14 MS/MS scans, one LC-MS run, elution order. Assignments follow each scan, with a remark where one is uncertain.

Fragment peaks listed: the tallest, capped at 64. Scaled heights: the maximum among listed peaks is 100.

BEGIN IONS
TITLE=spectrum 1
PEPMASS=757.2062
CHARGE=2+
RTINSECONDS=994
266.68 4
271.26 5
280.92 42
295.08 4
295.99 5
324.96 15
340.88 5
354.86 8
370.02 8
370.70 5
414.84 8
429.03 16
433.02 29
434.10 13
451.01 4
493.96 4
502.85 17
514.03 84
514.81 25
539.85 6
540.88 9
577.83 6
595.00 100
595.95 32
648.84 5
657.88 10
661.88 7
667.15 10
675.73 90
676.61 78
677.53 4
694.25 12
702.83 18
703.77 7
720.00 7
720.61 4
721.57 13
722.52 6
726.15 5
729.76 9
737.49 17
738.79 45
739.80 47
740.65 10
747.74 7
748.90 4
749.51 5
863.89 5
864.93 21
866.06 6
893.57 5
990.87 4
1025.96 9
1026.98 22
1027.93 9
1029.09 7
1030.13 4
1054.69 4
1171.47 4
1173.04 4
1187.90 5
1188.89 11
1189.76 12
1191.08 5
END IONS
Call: no reliable match

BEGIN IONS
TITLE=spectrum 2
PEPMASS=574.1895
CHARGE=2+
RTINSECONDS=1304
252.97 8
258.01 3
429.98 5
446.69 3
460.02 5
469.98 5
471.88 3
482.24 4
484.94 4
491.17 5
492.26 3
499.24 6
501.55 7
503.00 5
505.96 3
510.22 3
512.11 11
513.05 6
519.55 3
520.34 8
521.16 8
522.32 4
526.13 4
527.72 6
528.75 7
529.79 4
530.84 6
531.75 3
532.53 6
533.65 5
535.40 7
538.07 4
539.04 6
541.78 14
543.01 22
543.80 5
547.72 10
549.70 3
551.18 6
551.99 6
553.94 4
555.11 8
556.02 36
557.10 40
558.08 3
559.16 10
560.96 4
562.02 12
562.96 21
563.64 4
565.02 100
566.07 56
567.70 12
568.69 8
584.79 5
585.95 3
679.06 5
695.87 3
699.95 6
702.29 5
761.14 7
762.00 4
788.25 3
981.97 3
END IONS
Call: unidentified

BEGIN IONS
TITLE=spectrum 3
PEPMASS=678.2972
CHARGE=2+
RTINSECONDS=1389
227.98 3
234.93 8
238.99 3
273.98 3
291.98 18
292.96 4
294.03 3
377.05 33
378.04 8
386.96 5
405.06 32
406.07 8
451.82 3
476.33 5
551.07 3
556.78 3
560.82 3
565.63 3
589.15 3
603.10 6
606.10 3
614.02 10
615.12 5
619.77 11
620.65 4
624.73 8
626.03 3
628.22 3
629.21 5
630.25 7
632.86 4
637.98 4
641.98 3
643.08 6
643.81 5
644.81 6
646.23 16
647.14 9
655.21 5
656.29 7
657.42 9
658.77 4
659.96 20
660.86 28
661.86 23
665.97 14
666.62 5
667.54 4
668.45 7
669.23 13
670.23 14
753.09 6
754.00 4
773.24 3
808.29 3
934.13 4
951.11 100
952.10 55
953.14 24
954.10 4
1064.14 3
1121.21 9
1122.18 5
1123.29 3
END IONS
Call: SM(ox)GLPTSDEM(ox)QK - uncertain
Marked peaks:
234.93  b2
273.98  b3-H2O
291.98  b3
377.05  y6^2
386.96  b4-H2O
405.06  b4
406.07  b4 M+1
551.07  y4
603.10  b6
665.97  y5
669.23  parent-H2O^2
753.09  y6
754.00  y6 M+1
951.11  y8
952.10  y8 M+1
1121.21  y10
1122.18  y10 M+1

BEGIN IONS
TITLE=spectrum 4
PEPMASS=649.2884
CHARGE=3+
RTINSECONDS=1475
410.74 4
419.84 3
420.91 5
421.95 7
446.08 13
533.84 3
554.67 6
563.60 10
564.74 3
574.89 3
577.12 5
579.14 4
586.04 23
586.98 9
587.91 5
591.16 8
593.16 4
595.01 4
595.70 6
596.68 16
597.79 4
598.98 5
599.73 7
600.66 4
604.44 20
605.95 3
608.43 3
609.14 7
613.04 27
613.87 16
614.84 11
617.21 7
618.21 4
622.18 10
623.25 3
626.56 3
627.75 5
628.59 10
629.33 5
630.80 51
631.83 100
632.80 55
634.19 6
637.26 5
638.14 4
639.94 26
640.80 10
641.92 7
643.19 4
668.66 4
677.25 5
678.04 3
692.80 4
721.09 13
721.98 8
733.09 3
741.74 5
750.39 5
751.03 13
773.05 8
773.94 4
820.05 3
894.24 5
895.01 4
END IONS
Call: GTNEC(cam)GIEHGAVAGM(ox)PSSR - outside chance
Marked peaks:
446.08  y4 or y9^2
563.60  b11^2
596.68  y17^3
604.44  b12-H2O^2
639.94  b13-H2O^2
721.09  y7
721.98  y7 M+1
751.03  b15^2

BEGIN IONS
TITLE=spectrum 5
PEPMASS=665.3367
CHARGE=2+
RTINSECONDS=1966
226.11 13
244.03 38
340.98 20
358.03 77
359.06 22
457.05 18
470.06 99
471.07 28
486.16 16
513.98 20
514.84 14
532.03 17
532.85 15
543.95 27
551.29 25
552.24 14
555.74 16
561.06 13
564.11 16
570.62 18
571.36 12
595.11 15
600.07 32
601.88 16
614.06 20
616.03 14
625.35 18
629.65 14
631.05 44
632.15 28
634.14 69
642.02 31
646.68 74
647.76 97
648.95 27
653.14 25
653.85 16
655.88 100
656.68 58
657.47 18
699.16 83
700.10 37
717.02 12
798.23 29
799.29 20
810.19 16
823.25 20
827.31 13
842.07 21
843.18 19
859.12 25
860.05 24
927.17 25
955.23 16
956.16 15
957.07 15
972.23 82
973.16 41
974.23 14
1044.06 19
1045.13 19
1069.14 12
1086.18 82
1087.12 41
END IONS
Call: SDSLEVGNAVNPK - probable
Marked peaks:
244.03  y2
340.98  y3-NH3
358.03  y3
359.06  y3 M+1
457.05  y4
513.98  b5-H2O
532.03  b5
564.11  y11^2
631.05  b6
642.02  y6
655.88  parent-H2O^2
699.16  y7
700.10  y7 M+1
798.23  y8
927.17  y9
955.23  b10-NH3
972.23  b10
973.16  b10 M+1
1086.18  b11
1087.12  b11 M+1

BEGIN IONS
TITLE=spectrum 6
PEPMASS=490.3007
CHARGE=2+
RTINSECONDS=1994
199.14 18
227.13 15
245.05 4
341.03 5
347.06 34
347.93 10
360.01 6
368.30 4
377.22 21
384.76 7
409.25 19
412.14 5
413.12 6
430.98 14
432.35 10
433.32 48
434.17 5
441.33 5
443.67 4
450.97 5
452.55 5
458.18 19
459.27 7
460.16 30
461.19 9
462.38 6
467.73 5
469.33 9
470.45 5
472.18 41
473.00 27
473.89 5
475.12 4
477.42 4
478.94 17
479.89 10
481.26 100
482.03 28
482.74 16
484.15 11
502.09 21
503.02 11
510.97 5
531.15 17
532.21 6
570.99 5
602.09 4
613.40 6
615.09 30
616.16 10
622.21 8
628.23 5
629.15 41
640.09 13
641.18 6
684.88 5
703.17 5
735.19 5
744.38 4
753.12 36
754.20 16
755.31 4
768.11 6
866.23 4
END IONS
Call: LLLEVAGHK - probable
Marked peaks:
199.14  a2
227.13  b2
341.03  y3
377.22  y7^2
412.14  y4
450.97  b4-H2O
469.33  b4
481.26  parent-H2O^2
510.97  y5
622.21  y6-H2O or b6-NH3
640.09  y6
641.18  y6 M+1
735.19  y7-H2O
753.12  y7
754.20  y7 M+1
866.23  y8

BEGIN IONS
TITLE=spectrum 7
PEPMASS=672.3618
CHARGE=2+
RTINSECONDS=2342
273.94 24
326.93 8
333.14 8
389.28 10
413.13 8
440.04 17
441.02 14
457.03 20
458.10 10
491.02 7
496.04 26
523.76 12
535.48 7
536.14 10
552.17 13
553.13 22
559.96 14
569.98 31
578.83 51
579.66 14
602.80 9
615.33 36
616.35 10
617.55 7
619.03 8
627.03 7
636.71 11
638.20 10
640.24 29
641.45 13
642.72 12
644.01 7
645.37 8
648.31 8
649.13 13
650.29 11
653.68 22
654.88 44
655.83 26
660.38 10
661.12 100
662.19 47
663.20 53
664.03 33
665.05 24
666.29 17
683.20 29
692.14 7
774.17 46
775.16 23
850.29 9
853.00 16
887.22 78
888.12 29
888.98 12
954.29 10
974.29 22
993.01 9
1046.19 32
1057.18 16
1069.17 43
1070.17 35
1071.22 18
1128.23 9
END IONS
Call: TNAGILLPESSNK - favoured
Marked peaks:
326.93  b4-NH3
440.04  b5-NH3
457.03  b5
552.17  b6-H2O
553.13  b6-NH3
644.01  y6-NH3
661.12  y6
662.19  y6 M+1
663.20  parent-H2O^2
683.20  b7
774.17  y7
775.16  y7 M+1
887.22  y8
888.12  y8 M+1

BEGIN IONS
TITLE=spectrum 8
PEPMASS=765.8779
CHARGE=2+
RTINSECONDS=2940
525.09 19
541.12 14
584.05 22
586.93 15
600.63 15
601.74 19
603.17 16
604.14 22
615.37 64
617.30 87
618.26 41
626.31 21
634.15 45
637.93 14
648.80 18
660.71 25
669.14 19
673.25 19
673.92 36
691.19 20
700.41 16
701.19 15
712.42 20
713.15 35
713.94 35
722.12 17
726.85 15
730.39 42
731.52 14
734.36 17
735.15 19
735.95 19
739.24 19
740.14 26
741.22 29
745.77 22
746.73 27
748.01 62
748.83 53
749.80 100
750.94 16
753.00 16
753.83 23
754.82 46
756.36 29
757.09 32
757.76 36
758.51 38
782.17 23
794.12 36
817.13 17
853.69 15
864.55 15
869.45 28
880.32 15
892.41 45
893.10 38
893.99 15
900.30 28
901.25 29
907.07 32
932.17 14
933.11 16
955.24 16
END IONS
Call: unidentified

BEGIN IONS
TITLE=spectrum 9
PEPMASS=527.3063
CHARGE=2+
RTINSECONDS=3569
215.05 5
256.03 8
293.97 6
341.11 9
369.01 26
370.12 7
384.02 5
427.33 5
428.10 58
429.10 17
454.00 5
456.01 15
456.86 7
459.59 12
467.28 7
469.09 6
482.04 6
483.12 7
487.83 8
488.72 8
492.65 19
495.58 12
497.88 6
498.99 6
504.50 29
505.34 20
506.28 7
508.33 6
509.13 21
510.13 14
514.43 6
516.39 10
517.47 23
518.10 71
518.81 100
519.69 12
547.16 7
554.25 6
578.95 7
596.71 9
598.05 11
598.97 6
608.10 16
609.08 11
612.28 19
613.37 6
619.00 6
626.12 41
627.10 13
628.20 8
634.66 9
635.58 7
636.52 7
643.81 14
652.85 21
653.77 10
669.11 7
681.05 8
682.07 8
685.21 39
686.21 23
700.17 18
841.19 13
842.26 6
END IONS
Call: no peptide assigned

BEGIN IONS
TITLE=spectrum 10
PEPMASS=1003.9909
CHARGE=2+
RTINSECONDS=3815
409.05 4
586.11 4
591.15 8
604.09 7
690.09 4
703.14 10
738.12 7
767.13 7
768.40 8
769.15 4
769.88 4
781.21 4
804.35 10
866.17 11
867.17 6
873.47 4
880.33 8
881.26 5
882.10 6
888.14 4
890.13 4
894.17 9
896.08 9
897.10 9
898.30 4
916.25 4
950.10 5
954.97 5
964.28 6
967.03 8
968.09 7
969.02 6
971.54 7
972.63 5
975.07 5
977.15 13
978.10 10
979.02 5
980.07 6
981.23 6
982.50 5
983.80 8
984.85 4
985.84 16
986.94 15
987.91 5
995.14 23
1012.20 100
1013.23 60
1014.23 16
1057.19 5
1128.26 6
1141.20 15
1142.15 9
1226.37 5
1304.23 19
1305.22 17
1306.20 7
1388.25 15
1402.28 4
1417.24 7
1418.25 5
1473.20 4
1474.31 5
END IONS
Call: VEVDFIYEPPQVGTEER - probable
Marked peaks:
591.15  y5
690.09  y6
703.14  b6
866.17  b7
867.17  b7 M+1
977.15  b8-H2O
978.10  b8-H2O M+1
1012.20  y9
1013.23  y9 M+1
1141.20  y10
1142.15  y10 M+1
1304.23  y11
1305.22  y11 M+1

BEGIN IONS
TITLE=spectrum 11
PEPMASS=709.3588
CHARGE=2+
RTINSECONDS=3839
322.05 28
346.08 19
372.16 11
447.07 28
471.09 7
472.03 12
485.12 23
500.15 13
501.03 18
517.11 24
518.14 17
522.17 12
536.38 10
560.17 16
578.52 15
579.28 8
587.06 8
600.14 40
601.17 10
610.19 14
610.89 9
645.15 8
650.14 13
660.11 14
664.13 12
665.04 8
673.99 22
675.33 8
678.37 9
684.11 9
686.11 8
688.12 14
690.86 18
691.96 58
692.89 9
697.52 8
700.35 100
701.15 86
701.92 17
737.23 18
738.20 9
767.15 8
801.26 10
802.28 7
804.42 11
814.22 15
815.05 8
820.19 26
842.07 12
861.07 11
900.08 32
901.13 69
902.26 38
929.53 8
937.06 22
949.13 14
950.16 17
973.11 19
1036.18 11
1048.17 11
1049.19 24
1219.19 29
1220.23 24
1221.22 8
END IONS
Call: VVGNFSTLDYFR - probable
Marked peaks:
322.05  y2
485.12  y3
500.15  b5-NH3
517.11  b5
587.06  b6-NH3
600.14  y4
601.17  y4 M+1
610.19  y10^2
688.12  b7-NH3
700.35  parent-H2O^2
801.26  b8-NH3
814.22  y6
815.05  y6 M+1
901.13  y7
902.26  y7 M+1

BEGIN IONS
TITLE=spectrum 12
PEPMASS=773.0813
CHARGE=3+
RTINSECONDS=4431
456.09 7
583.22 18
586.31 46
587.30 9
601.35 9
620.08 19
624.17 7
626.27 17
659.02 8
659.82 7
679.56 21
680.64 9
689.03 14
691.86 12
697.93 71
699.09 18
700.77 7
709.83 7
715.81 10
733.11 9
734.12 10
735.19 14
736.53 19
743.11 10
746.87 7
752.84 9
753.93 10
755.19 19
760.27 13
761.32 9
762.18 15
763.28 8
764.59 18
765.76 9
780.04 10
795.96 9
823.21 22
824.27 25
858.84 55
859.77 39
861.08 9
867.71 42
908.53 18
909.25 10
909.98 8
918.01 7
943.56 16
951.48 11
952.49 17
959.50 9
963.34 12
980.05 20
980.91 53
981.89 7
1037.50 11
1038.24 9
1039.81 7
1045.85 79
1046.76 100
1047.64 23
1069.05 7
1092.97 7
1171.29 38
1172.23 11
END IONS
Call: no peptide assigned

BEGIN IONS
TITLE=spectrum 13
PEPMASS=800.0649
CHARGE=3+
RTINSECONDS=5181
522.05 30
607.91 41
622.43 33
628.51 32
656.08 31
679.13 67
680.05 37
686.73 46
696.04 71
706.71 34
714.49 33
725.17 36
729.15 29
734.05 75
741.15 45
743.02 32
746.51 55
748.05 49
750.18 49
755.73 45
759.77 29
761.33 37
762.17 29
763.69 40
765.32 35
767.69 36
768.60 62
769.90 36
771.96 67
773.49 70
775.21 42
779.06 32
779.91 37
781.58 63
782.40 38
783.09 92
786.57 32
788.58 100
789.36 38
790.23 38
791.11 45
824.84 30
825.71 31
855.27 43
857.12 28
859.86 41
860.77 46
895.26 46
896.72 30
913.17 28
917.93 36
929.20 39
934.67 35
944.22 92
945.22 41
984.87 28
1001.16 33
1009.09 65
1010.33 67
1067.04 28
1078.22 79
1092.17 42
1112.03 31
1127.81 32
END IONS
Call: C(cam)LTPLSALEGEC(cam)GFLAANLYAK - favoured
Marked peaks:
679.13  y6
680.05  y6 M+1
750.18  y7
759.77  b14-H2O^2 or b14-NH3^2
771.96  y14^2
824.84  b15^2
1010.33  y9

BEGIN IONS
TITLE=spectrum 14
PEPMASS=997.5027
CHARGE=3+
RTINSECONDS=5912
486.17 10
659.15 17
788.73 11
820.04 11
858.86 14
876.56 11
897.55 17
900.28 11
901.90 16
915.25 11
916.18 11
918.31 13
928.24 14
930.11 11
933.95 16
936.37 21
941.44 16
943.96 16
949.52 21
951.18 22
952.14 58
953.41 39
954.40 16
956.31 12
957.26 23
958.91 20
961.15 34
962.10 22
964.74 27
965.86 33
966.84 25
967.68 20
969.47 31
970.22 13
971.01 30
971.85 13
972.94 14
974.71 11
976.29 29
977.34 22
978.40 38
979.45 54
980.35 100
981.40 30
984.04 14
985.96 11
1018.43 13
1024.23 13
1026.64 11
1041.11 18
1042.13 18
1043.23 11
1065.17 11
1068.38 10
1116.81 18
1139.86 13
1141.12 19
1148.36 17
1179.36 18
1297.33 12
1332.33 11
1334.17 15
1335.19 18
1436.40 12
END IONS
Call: none found

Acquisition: The proteins were cleaved with trypsin. How were the ions fragmented? By CID. Fragments were measured at unit resolution, so match them within 0.5 m/z.